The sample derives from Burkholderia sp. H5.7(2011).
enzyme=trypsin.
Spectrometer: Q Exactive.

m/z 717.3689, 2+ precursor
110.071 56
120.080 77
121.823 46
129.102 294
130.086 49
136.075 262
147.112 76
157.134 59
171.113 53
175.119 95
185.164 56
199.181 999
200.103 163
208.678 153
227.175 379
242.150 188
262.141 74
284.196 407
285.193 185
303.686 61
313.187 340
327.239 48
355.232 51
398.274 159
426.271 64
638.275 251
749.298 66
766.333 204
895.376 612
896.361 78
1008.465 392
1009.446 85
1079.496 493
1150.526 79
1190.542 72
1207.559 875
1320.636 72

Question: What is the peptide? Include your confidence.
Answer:
- ILGAAIEQNFDDK [firm, 99%]

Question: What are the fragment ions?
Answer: 147.112 = y_1, 262.141 = y_2, 638.275 = y_5, 766.333 = y_6, 895.376 = y_7, 1008.465 = y_8, 1079.496 = y_9, 1150.526 = y_10, 1207.559 = y_11, 1320.636 = y_12, 227.175 = b_2, 284.196 = b_3, 355.232 = b_4, 426.271 = b_5, 129.102 = y_1-H2O, 130.086 = y_1-NH3, 749.298 = y_6-NH3, 1190.542 = y_11-NH3, 199.181 = a_2, 327.239 = a_4, 398.274 = a_5, 171.113 = LG internal, 200.103 = GAA internal, 242.150 = LGA internal, 313.187 = LGAA internal, 120.080 = F immonium

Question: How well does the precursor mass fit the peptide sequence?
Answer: Since the calculated m/z is 717.3672, the error works out to +2.4 ppm.